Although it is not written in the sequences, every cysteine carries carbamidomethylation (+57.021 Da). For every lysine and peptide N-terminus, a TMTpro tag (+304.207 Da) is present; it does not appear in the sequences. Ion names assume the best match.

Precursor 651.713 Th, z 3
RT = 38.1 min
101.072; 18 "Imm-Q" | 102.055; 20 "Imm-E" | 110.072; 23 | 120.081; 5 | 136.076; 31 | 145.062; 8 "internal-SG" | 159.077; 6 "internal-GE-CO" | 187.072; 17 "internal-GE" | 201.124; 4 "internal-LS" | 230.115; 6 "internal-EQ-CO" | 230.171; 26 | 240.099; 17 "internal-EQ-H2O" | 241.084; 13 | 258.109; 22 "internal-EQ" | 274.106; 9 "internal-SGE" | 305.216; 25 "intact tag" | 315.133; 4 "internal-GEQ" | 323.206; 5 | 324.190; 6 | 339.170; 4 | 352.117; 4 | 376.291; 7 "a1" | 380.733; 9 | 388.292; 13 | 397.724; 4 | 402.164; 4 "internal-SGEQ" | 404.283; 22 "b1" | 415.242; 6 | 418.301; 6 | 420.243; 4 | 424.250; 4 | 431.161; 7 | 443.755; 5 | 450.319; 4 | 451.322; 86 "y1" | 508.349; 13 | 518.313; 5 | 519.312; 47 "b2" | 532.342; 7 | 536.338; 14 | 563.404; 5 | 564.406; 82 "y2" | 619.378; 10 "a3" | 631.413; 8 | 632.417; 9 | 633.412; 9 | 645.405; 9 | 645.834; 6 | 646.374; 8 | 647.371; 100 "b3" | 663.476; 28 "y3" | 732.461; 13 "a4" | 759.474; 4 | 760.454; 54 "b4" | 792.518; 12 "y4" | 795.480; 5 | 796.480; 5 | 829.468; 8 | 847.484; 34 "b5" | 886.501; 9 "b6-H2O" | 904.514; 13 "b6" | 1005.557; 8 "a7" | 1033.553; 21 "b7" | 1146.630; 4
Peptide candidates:
* VDQLSGEQEVLK [0.99]
PTMs: only the fixed ones; Theoretical neutral mass: 1952.1076 Da; Explained intensity: 70%; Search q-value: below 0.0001; Protein: C-Jun-amino-terminal kinase-interacting protein 3 (Mapk8ip3, Q9ESN9); Residues: 449-460; Organism: Mus musculus; Measured neutral mass: 1952.117 Da; Order not fixed by the main ion series: none

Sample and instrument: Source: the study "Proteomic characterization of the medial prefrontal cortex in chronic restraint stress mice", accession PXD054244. Sample from Mus musculus. Experimental condition: material: medial prefrontal cortex. Digestion: trypsin. The mass spectrometer was Orbitrap Fusion Lumos.